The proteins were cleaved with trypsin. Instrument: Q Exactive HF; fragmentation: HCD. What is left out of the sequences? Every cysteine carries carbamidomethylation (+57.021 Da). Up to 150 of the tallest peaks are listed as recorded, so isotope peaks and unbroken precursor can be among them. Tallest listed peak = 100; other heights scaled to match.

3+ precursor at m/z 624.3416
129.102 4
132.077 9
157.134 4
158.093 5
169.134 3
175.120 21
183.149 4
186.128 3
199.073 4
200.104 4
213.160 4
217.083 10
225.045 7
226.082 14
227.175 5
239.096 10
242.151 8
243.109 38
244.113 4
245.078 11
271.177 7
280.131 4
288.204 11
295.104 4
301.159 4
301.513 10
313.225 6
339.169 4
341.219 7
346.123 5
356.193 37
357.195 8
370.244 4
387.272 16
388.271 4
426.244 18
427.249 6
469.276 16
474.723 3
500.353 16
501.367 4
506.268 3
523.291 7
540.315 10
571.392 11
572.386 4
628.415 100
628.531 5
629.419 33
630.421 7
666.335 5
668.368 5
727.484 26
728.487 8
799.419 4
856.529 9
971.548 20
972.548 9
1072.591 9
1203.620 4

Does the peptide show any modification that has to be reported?
Modifications to report: none.

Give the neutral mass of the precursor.
1870.003 Da, from (m/z − 1.00728) × 3.

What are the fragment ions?
y1 +R at 175.120, y2 +L at 288.204, y3 +V at 387.272, y4 +L at 500.353, y5 +A at 571.392, y6 +G at 628.415, y7 +V at 727.484, y8 +E at 856.529, y9 +D at 971.548, y10 +T at 1072.591, y11 +M at 1203.620, b2 +NQ at 243.109, b3 +L at 356.193, b4 +L at 469.276, b5 +A at 540.315, b6 +Q at 668.368, b7 +M at 799.419, y1-NH3 at 158.093, y2-NH3 at 271.177, y3-NH3 at 370.244, b2-NH3 at 226.082, b3-NH3 at 339.169, b5-NH3 at 523.291, internal TD-H2O at 199.073, internal AQ at 200.104, internal LV at 213.160, internal TD at 217.083, internal LL at 227.175, internal QL at 242.151, internal DE at 245.078, internal VGAL at 341.219, internal TDE at 346.123, b2 13C at 244.113, b3 13C at 357.195, y6 13C at 629.419, y6 13C2 at 630.421, y7 13C at 728.487, y9 13C at 972.548

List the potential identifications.
1. NQLLAQMTDEVGALVLR, probability 99%

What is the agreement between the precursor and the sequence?
The calculated m/z comes out at 624.3400, for an error of +2.5 ppm.

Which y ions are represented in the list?
y1, y2, y3, y4, y5, y6, y7, y8, y9, y10 and y11.